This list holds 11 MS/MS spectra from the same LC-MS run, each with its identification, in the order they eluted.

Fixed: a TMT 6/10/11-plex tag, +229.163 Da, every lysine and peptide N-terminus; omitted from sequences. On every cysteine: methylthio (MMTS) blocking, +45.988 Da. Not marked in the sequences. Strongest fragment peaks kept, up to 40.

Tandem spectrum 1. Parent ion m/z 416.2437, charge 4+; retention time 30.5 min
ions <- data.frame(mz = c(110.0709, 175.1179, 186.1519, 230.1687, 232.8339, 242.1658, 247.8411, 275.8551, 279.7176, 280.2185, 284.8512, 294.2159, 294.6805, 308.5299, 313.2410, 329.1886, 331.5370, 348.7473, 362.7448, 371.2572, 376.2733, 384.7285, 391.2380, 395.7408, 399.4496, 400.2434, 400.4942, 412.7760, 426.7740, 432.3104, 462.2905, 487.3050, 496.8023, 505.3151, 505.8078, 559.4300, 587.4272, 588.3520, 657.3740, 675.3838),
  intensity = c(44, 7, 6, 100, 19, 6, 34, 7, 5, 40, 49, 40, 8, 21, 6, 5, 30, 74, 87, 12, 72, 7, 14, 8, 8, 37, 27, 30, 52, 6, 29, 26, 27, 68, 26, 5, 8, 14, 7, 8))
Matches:
* KHQASM(ox)EK: 0.99
Molecular formula: C63[13C]12H127N16[15N]3O20S; Calculated mass: 1660.9539 Da; Precursor mass error: -4.9 ppm; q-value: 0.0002; Species: Rattus norvegicus
Interpreted peaks: {"376.27": "y1", "505.32": "y2", "587.43": "b1", "294.22": "b1++", "362.74": "b2++", "242.17": "b2+++", "426.77": "b3++", "284.85": "b3+++", "462.29": "b4++", "308.53": "b4+++", "505.81": "b5++", "487.31": "y2-H2O", "588.35": "y3-CH4SO", "675.38": "y4-CH4SO", "496.80": "b5-H2O++", "559.43": "a1", "400.24": "parent-CH4SO++++", "110.07": "immonium H", "230.17": "intact tag", "400.49": "parent-CH4SO++++ isotope"}

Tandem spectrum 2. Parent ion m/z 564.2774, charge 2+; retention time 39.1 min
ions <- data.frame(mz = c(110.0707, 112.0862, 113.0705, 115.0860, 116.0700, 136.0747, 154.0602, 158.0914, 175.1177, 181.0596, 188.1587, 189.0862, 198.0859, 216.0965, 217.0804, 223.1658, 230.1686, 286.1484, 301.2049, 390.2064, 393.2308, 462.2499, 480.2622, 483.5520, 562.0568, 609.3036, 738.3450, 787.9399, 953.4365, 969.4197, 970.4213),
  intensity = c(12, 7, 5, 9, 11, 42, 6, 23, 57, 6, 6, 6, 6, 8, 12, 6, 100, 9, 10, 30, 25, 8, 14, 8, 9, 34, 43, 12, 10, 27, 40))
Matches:
* YSEESQR: 0.95
Molecular formula: C44[13C]4H75N12[15N]O18; Calculated mass: 1126.5458 Da; Precursor mass error: -4.9 ppm; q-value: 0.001; Species: Rattus norvegicus
Interpreted peaks: {"175.12": "y1", "390.21": "y3", "393.23": "b1", "480.26": "b2", "609.30": "b3", "738.35": "b4", "953.44": "b6", "158.09": "y1-NH3", "286.15": "y2-NH3", "462.25": "b2-H2O", "189.09": "int(SE-CO)", "198.09": "int(SQ-H2O)", "216.10": "int(SQ)", "217.08": "int(SE)", "112.09": "immonium R-NH3", "136.07": "immonium Y", "230.17": "intact tag"}

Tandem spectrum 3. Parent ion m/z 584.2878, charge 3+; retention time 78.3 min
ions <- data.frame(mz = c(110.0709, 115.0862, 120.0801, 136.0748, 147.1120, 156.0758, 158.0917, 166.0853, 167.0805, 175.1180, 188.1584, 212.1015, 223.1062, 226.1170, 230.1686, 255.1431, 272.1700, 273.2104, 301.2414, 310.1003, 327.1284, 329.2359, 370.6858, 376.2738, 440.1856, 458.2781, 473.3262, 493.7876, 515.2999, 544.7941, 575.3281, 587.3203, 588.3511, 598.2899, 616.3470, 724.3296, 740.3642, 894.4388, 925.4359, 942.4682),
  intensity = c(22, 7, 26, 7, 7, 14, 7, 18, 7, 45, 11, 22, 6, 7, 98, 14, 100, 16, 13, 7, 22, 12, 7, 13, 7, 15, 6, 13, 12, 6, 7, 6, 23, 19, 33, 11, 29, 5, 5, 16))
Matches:
* VEGTPNDPNPNDPR: 0.99
Molecular formula: C70[13C]4H116N21[15N]O27; Calculated mass: 1749.8485 Da; Precursor mass error: -3.9 ppm; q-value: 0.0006
Interpreted peaks: {"175.12": "y1", "272.17": "y2", "598.29": "y5", "329.24": "b1", "458.28": "b2", "515.30": "b3", "616.35": "b4", "942.47": "b7", "158.09": "y1-NH3", "255.14": "y2-NH3", "925.44": "b7-NH3", "301.24": "a1", "588.35": "a4", "212.10": "int(PN)", "327.13": "int(PND)", "230.17": "intact tag"}

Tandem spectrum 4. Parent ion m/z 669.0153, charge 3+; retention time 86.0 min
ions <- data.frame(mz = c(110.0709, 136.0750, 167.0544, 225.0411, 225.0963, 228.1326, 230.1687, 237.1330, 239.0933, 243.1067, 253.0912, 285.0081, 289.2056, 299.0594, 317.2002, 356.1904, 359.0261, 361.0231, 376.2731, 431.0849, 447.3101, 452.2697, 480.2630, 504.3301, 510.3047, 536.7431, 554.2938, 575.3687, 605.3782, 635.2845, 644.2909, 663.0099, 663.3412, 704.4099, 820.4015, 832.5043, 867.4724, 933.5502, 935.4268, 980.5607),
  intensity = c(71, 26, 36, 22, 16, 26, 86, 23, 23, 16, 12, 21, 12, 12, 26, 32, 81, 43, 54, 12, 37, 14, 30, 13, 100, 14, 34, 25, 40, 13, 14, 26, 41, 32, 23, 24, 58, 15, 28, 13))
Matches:
* SYPQDDHTNLTQK: 0.99
Molecular formula: C81[13C]8H139N21[15N]2O29; Calculated mass: 2004.0318 Da; Precursor mass error: -3.9 ppm; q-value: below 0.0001
Interpreted peaks: {"376.27": "y1", "504.33": "y2", "605.38": "y3", "832.50": "y5", "933.55": "y6", "317.20": "b1", "480.26": "b2", "820.40": "b5", "935.43": "b6", "536.74": "b7++", "644.29": "b9++", "635.28": "b9-H2O++", "289.21": "a1", "452.27": "a2", "663.01": "parent-H2O+++", "663.34": "parent-NH3+++", "110.07": "immonium H", "136.08": "immonium Y", "230.17": "intact tag"}

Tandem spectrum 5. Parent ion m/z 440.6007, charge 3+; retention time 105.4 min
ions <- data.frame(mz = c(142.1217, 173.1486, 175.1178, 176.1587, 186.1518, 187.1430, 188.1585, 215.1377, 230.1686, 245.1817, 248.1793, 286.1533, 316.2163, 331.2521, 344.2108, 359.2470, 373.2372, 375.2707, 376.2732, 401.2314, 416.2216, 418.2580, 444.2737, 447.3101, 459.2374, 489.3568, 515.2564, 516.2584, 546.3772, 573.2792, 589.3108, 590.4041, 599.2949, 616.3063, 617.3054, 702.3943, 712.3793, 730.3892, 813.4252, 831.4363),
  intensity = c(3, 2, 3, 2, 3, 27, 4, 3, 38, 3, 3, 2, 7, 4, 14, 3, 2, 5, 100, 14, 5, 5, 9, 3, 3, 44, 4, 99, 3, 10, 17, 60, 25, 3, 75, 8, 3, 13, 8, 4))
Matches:
* NGDTITIK: 0.99
Molecular formula: C52[13C]8H104N12[15N]2O18; Calculated mass: 1318.7862 Da; Precursor mass error: -4.5 ppm; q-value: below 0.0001
Interpreted peaks: {"376.27": "y1", "489.36": "y2", "245.18": "y2++", "590.40": "y3", "344.21": "b1", "401.23": "b2", "516.26": "b3", "617.31": "b4", "730.39": "b5", "831.44": "b6", "359.25": "y1-NH3", "599.29": "b4-H2O", "712.38": "b5-H2O", "813.43": "b6-H2O", "316.22": "a1", "373.24": "a2", "589.31": "a4", "702.39": "a5", "187.14": "int(TI-CO)", "215.14": "int(TI)", "230.17": "intact tag"}

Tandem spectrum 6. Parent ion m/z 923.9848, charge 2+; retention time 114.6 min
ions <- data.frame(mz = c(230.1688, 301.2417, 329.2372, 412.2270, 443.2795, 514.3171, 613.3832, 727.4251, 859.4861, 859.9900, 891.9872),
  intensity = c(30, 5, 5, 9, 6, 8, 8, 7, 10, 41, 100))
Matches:
* VNAVNPTVVM(ox)TPM(ox)GR: 0.90
Molecular formula: C75[13C]4H136N21[15N]O24S2; Calculated mass: 1845.9644 Da; Precursor mass error: -5.1 ppm; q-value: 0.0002
Interpreted peaks: {"329.24": "b1", "443.28": "b2", "514.32": "b3", "613.38": "b4", "727.43": "b5", "412.23": "y4-CH4SO", "301.24": "a1", "891.99": "parent-CH4SO++", "230.17": "intact tag"}

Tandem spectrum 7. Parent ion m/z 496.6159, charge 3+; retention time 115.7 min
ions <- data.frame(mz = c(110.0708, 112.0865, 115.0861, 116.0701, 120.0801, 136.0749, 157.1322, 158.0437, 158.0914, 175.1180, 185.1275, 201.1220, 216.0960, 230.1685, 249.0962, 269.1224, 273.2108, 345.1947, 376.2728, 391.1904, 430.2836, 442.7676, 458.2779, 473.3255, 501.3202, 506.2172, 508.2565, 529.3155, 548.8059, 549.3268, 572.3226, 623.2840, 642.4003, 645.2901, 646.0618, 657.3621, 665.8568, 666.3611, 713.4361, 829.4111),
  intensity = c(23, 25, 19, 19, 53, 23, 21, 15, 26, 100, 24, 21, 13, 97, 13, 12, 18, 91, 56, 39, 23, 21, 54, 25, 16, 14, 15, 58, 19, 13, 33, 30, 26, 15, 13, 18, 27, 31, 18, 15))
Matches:
* DLALAIRDSER: 0.99
Molecular formula: C60[13C]4H111N18[15N]O21; Calculated mass: 1486.8306 Da; Precursor mass error: -3.2 ppm; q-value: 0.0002
Interpreted peaks: {"175.12": "y1", "391.19": "y3", "506.22": "y4", "572.32": "y10++", "345.19": "b1", "458.28": "b2", "529.32": "b3", "642.40": "b4", "713.44": "b5", "549.33": "b8++", "657.36": "b10++", "158.09": "y1-NH3", "645.29": "y5-NH3", "829.41": "y7-NH3", "430.28": "a2", "501.32": "a3", "157.13": "int(LA-CO)", "185.13": "int(LA)", "112.09": "immonium R-NH3", "230.17": "intact tag"}

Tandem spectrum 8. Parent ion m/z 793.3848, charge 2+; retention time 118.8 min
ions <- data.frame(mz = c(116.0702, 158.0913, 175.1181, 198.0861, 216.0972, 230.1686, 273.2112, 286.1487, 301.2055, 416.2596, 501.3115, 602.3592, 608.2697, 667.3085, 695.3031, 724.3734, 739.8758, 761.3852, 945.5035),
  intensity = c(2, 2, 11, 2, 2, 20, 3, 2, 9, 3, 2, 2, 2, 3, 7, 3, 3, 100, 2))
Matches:
* ACTGSLNM(ox)TLQR: 0.90
Molecular formula: C60[13C]4H113N18[15N]O21S3; Calculated mass: 1584.7625 Da; Precursor mass error: -4.7 ppm; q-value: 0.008
Interpreted peaks: {"175.12": "y1", "416.26": "y3", "301.21": "b1", "608.27": "b4", "695.30": "b5", "158.09": "y1-NH3", "286.15": "y2-NH3", "273.21": "a1", "667.31": "a5", "761.39": "parent-CH4SO++", "230.17": "intact tag"}

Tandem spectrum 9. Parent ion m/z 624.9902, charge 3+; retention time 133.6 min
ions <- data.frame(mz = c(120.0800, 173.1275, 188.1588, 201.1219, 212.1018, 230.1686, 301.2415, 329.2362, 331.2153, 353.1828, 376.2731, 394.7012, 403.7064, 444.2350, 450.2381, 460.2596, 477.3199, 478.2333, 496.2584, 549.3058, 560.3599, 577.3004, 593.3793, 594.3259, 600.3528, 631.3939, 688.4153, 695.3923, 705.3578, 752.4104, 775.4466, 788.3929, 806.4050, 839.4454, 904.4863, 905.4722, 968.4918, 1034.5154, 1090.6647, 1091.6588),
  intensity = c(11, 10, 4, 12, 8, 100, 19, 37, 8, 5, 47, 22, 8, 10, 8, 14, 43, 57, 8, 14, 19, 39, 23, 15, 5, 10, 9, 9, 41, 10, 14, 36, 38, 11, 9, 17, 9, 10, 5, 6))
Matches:
* VCVQTVESGAM(ox)TK: 0.99
Molecular formula: C72[13C]8H139N17[15N]2O25S3; Calculated mass: 1871.9561 Da; Precursor mass error: -3.9 ppm; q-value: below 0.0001
Interpreted peaks: {"376.27": "y1", "477.32": "y2", "695.39": "y4", "752.41": "y5", "839.45": "y6", "968.49": "y7", "329.24": "b1", "478.23": "b2", "577.30": "b3", "705.36": "b4", "806.41": "b5", "905.47": "b6", "1034.52": "b7", "560.36": "y3-CH4SO", "631.39": "y4-CH4SO", "688.42": "y5-CH4SO", "775.45": "y6-CH4SO", "904.49": "y7-CH4SO", "788.39": "b5-H2O", "301.24": "a1", "450.24": "a2", "549.31": "a3", "173.13": "int(TV-CO)", "201.12": "int(TV)", "230.17": "intact tag"}

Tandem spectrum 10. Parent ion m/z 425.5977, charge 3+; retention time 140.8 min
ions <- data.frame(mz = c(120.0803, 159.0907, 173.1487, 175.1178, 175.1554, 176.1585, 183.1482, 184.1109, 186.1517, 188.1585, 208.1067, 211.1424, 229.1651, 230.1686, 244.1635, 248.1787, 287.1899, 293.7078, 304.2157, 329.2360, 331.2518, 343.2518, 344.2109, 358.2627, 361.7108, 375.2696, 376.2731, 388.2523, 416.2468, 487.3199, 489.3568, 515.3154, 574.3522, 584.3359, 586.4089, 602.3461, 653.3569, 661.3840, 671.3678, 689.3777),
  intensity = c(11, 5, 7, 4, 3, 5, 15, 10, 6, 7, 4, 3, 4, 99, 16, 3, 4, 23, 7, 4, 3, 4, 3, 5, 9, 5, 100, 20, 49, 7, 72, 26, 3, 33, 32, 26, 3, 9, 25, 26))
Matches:
* WVSSPLK: 0.99
Molecular formula: C55[13C]8H101N11[15N]2O14; Calculated mass: 1273.7800 Da; Precursor mass error: -6.8 ppm; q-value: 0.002
Interpreted peaks: {"376.27": "y1", "489.36": "y2", "586.41": "y3", "293.71": "y3++", "416.25": "b1", "515.32": "b2", "602.35": "b3", "689.38": "b4", "358.26": "y1-H2O", "584.34": "b3-H2O", "671.37": "b4-H2O", "388.25": "a1", "487.32": "a2", "574.35": "a3", "661.38": "a4", "183.15": "int(PL-CO)", "211.14": "int(PL)", "159.09": "immonium W", "230.17": "intact tag"}

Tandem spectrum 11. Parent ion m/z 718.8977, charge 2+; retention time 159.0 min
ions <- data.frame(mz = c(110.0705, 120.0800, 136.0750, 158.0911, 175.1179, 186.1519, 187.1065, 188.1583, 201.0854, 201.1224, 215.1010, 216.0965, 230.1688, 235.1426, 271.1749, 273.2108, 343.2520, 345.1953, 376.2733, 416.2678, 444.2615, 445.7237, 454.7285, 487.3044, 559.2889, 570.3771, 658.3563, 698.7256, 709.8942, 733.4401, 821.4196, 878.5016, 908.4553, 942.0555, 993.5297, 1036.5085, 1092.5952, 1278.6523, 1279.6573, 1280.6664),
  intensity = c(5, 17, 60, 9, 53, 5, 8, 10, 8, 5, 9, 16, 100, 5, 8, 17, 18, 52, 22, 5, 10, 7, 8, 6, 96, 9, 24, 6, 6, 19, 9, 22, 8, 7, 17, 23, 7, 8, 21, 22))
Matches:
* DVDVYSQILR: 0.99
Molecular formula: C61[13C]4H106N15[15N]O20; Calculated mass: 1435.7874 Da; Precursor mass error: -4.5 ppm; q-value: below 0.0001
Interpreted peaks: {"175.12": "y1", "878.50": "y7", "993.53": "y8", "1092.60": "y9", "345.20": "b1", "444.26": "b2", "559.29": "b3", "658.36": "b4", "821.42": "b5", "908.46": "b6", "1036.51": "b7", "158.09": "y1-NH3", "271.17": "y2-NH3", "416.27": "a2", "709.89": "parent-H2O++", "187.11": "int(VD-CO)", "215.10": "int(VD)", "216.10": "int(SQ)", "136.08": "immonium Y", "230.17": "intact tag"}

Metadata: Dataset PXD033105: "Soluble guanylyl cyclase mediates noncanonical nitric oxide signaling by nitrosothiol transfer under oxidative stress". Species listed for the study: Mus musculus and Rattus norvegicus. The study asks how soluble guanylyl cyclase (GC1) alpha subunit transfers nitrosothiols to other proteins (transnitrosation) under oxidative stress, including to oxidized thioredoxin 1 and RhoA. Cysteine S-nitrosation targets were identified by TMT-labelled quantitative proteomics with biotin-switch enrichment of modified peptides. Digestion protease: trypsin. Mass spectrometer: Q Exactive HF.